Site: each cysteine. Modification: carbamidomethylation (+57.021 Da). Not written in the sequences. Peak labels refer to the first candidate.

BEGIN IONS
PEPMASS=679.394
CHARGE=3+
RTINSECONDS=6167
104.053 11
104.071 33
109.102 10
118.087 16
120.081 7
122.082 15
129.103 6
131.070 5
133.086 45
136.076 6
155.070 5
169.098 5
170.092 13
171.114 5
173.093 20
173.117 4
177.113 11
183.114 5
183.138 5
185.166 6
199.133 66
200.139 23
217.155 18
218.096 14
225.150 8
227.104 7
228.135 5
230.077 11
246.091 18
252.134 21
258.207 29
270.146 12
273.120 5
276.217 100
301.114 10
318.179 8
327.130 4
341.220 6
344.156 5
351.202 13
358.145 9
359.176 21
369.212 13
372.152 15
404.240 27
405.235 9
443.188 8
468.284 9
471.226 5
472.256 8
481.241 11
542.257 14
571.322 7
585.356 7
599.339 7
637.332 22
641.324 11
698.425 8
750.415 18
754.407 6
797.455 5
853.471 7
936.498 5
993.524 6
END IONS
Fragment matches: 118.09 is y1, 217.16 is y2, 585.36 is y6, 230.08 is b3, 301.11 is b4, 372.15 is b5, 443.19 is b6, 542.26 is b7, 641.32 is b8, 754.41 is b9, 853.47 is b10, 273.12 is a4, 344.16 is a5
Leading candidate: GGDAAAVVLVTDVAVLPATVVV (fairly high, 90%)
PTMs: none
Formula: C92H158N22O29
Theoretical neutral mass: 2035.1565 Da
Intensity explained: 15%
Backbone bonds with an ion: 11 of 21
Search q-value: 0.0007
Neutral mass: 2035.160 Da
Cleavage: one end was not made by the enzyme

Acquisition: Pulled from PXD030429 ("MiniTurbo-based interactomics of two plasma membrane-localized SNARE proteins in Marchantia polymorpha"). The sample material stems from Marchantia polymorpha. Proteolysis was carried out with trypsin. Fragmentation was carried out by HCD, with Q Exactive as the instrument.